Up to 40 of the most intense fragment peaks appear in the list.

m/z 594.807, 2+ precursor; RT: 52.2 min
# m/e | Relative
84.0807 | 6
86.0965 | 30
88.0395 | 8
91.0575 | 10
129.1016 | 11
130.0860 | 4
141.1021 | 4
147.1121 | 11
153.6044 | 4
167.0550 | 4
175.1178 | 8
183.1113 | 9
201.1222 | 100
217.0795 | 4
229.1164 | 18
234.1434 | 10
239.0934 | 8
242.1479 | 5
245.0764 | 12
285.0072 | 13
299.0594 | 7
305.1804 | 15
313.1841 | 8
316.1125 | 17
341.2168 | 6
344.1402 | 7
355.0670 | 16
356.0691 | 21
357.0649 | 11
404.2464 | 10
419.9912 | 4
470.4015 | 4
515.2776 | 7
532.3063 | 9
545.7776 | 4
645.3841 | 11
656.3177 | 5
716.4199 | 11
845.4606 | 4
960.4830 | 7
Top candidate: DLDEAIQVASK, almost certain
Backbone bonds with an ion: 9 of 10
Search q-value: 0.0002
Organism: Nitrospira moscoviensis
Precursor neutral mass: 1187.599 Da
Stretches of unproven order: D1-L2
Peaks accounted for:
mz,ion
84.0807,immonium K-17
86.0965,immonium L/I
88.0395,a1
129.1016,y1-18
130.0860,y1-17
147.1121,y1
201.1222,a2
217.0795,internal-DE-28
229.1164,b2
234.1434,y2
242.1479,internal-IQ
245.0764,internal-DE
305.1804,y3
313.1841,internal-AIQ
316.1125,internal-DEA
341.2168,internal-IQV
344.1402,b3
404.2464,y4
515.2776,y5-17
532.3063,y5
645.3841,y6
716.4199,y7
845.4606,y8
960.4830,y9

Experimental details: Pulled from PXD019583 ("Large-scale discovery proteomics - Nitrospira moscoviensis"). Taxonomy: Nitrospira moscoviensis. Experimental condition: run type: fraction series; strain: M-1; genome: NZ_CP011801.1; material: cells; medium: NOB mineral salts medium with nitrite; setting: membrane bioreactor, steady state; extract: soluble protein fraction, high pH reversed-phase fractionated; fraction: high pH fraction 2. Proteins were digested with trypsin. Spectra were acquired on Q Exactive.